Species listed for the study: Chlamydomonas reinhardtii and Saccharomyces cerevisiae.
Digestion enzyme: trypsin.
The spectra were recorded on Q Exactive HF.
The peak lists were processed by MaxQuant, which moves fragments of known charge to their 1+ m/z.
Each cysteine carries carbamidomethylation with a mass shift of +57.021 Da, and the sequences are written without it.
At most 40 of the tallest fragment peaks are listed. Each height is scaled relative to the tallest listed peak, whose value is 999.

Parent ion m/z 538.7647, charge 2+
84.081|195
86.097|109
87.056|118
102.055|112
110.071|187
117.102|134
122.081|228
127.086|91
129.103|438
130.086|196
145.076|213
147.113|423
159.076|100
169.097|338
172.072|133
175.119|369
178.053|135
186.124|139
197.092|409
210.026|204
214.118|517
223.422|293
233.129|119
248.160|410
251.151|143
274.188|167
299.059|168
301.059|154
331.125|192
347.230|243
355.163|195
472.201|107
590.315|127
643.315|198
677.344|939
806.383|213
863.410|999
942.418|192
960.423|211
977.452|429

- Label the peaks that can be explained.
    147.113 y1
  248.160 y2
  347.230 y3
  590.315 y5
  677.344 y6
  806.383 y7
  863.410 y8
  977.452 y9
  214.118 b2
  129.103 y1-H2O
  130.086 y1-NH3
  960.423 y9-NH3
  197.092 b2-NH3
  186.124 a2
  172.072 int. NG
  331.125 int. ESN
  84.081 immonium K-NH3
  87.056 immonium N
  102.055 immonium E

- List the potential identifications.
  1. VNGESNEVTK, 0.99

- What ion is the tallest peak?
  The peak at m/z 863.410 is y8: the last 8 residues (GESNEVTK), charge 1+.

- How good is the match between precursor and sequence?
  Calculation gives m/z 538.7646, hence an error of +0.3 ppm.